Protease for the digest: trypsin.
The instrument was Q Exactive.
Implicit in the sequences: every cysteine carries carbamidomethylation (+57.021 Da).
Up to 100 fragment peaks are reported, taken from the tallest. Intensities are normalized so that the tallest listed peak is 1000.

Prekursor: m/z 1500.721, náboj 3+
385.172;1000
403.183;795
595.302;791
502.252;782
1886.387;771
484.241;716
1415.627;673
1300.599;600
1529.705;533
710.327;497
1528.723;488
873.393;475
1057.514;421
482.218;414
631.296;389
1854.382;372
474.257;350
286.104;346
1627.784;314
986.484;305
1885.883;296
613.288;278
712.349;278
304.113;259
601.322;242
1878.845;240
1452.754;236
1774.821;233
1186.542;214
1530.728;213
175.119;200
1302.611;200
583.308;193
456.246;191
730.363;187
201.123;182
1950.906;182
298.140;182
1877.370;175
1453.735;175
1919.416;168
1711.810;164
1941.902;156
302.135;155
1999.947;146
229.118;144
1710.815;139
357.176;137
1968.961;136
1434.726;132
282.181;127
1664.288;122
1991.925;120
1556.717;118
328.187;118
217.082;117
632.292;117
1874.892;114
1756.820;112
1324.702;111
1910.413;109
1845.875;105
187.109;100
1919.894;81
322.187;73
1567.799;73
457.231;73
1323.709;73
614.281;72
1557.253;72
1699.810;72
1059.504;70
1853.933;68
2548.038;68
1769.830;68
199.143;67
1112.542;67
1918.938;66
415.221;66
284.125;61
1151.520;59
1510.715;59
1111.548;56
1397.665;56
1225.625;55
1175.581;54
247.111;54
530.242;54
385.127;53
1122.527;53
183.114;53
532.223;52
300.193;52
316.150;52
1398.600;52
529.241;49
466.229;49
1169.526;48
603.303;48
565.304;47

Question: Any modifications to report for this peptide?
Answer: Yes. Modification(s): oxidation on M26.

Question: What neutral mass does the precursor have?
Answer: 4499.141 Da, from (m/z − 1.00728) × 3.

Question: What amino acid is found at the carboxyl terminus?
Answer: The residue is arginine (R).

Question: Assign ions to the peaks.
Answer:
175.119: y1 +R
322.187: y2 +F
482.218: y3 +C
595.302: y4 +I
710.327: y5 +D
873.393: y6 +Y
986.484: y7 +L
1057.514: y8 +A
1300.599: y10 +NE
1415.627: y11 +D
1528.723: y12 +I
1627.784: y13 +V
1774.821: y14 +M(ox)
1885.883: y32 2+
1999.947: y34 2+ +VE
187.109: b2 +VS
302.135: b3 +D
403.183: b4 +T
502.252: b5 +V
601.322: b6 +V
730.363: b7 +E
1169.526: y9-NH3
1398.600: y11-NH3
1510.715: y12-H2O
1710.815: y14-CH4SO
1756.820: y14-H2O
1877.370: y32-NH3 2+
1941.902: y33-NH3 2+
284.125: b3-H2O
385.172: b4-H2O
484.241: b5-H2O
583.308: b6-H2O
712.349: b7-H2O
474.257: a5
183.114: internal TV-H2O
199.143: internal VV
201.123: internal TV
217.082: internal DT
229.118: internal VE
247.111: internal VM(ox)
282.181: internal TVV-H2O
286.104: internal SDT-H2O
298.140: internal DTV-H2O
300.193: internal TVV
304.113: internal SDT
316.150: internal DTV
328.187: internal VVE
415.221: internal DTVV
456.246: internal LVEN
1711.810: y14-CH4SO isotope
1886.387: y32 2+ isotope

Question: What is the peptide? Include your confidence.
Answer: VSDTVVEPYNATLSVHQLVENSDEVM(ox)VIDNEALYDICFR (very likely)